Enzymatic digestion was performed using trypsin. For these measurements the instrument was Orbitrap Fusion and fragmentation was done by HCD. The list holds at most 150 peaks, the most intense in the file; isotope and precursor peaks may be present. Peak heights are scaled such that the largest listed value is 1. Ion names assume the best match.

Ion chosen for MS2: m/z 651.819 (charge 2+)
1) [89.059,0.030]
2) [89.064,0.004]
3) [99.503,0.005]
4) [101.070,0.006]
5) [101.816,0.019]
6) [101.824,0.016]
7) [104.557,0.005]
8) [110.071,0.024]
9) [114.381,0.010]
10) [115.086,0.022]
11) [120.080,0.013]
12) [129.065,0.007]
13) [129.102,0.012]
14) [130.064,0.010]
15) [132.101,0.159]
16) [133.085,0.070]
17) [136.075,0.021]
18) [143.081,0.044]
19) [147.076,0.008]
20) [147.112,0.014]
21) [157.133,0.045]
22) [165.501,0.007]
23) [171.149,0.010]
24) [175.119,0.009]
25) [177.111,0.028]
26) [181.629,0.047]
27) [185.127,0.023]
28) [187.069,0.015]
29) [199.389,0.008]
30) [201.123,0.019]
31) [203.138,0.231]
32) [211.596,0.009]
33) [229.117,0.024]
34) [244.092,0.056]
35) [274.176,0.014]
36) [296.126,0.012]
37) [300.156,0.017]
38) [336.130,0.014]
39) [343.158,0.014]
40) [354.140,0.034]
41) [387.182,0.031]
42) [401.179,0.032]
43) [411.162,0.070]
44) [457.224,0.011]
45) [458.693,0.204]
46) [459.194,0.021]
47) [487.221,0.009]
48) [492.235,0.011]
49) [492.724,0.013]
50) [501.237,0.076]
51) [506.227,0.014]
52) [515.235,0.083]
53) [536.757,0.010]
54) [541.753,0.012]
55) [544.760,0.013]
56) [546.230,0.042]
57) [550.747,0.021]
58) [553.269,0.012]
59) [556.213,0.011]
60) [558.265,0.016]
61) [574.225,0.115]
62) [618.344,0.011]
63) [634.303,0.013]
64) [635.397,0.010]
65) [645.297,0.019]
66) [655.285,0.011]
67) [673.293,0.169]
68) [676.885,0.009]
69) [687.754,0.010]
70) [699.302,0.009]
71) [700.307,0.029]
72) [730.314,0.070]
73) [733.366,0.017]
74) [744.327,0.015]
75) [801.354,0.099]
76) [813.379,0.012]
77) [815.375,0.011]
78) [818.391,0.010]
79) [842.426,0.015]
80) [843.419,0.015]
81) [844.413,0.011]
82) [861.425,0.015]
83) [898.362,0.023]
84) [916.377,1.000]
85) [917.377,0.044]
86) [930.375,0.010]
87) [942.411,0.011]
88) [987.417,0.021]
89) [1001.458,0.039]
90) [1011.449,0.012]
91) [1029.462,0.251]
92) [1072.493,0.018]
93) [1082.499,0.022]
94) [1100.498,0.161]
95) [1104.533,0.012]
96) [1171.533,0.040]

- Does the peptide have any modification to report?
  No reportable modification.

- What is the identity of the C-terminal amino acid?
  Leucine or isoleucine [L/I].

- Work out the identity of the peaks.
  int GA-CO = 101.070 | imm H = 110.071 | int AA-CO = 115.086 | int GA = 129.065 | y(1) = 132.101 | imm Y = 136.075 | int AA = 143.081 | y(2)-H2O = 185.127 | int AD = 187.069 | int DL-CO = 201.123 | y(2) = 203.138 | int DL = 229.117 | int GAD = 244.092 | y(3) = 274.176 | int ADL = 300.156 | b(3)-H2O = 336.130 | int VGAD = 343.158 | b(3) = 354.140 | b(8)(2+) = 401.179 | b(4) = 411.162 | b(9)(2+) = 458.693 | int THGY = 459.194 | b(10)-H2O(2+) = 506.227 | b(10)(2+) = 515.235 | b(11)-H2O(2+) = 541.753 | a(5) = 546.230 | b(5)-H2O = 556.213 | b(5) = 574.225 | a(6) = 645.297 | b(6)-H2O = 655.285 | b(6) = 673.293 | b(7) = 730.314 | b(8) = 801.354 | b(9)-H2O = 898.362 | b(9) = 916.377 | b(9) 13C = 917.377 | b(10)-H2O = 1011.449 | b(10) = 1029.462 | b(11) = 1100.498 | b(12) = 1171.533

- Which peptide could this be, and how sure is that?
  DTHGYVGADLAAL (prob. 0.99)